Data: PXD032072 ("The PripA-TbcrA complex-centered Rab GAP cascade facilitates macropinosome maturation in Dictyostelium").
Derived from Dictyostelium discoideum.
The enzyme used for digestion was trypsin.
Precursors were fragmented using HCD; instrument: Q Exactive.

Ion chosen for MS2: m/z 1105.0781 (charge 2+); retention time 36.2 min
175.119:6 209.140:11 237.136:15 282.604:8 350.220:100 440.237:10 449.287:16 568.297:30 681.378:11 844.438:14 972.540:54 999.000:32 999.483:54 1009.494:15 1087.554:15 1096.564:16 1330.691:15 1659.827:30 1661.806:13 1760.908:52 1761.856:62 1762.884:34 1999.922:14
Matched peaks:
175.12: y1
440.24: y3
568.30: y4
681.38: y5
844.44: y6
972.54: y7
1087.55: y8
1659.83: y13
999.00: y16++
350.22: b3
449.29: b4
1009.49: b9
1096.56: prec-NH3++
209.14: internal HV-CO
237.14: internal HV
Assignment: VIHVTSNEELDKYLQHQR [99%]
Modified residues: none
Chemical formula: C96H153N29O31
Theoretical neutral mass: 2208.1287 Da
Protein: Thioredoxin-3 (trxC, P29447)
Protein positions: 4-21
Organism: Dictyostelium discoideum
Precursor neutral mass: 2208.142 Da